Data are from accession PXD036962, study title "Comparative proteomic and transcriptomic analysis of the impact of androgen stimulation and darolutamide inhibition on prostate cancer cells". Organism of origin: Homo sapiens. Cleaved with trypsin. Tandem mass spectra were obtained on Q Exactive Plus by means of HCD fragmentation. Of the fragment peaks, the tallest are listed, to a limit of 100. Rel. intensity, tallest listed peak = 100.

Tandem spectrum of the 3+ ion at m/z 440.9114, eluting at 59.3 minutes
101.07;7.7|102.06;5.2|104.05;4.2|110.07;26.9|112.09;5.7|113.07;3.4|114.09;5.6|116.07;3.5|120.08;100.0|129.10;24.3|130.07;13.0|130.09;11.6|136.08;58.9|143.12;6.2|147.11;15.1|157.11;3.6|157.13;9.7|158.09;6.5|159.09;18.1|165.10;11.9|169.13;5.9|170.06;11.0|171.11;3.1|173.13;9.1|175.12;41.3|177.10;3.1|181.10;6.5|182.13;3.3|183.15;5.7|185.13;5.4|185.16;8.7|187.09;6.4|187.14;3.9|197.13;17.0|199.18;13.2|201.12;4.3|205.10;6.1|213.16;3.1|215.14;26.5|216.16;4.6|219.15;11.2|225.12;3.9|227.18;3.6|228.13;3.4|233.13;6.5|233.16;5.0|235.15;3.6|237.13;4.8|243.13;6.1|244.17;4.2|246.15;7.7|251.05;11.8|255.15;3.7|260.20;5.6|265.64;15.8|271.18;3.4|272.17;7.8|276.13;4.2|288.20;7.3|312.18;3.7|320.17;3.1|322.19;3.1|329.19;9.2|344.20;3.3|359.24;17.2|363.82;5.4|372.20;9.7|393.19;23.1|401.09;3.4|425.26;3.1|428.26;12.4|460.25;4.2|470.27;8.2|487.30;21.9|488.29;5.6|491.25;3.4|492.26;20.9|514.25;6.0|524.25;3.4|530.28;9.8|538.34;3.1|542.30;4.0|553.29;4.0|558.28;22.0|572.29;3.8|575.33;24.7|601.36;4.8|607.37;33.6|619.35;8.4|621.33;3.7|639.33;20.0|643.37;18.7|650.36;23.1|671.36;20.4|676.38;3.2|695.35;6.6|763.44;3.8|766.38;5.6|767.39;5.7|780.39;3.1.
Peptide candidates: {"RNTWLYQALR": "99%"}
Mods: none
Elemental formula: C60H93N19O15
Precursor error: +1.9 ppm
Intensity explained: 30%
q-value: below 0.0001
Organism: Homo sapiens
Observed mass: 1319.712 Da
Fragment ions:
  101.07 Imm-Q
  112.09 Imm-R-NH3
  136.08 Imm-Y
  157.11 y1-H2O
  158.09 y1-NH3
  159.09 Imm-W
  175.12 y1
  271.18 y2-NH3
  288.20 y2
  344.20 a3
  359.24 y3
  372.20 b3
  470.27 y4-NH3
  487.30 y4
  530.28 a4
  558.28 b4
  643.37 a5
  650.36 y5
  671.36 b5
  763.44 y6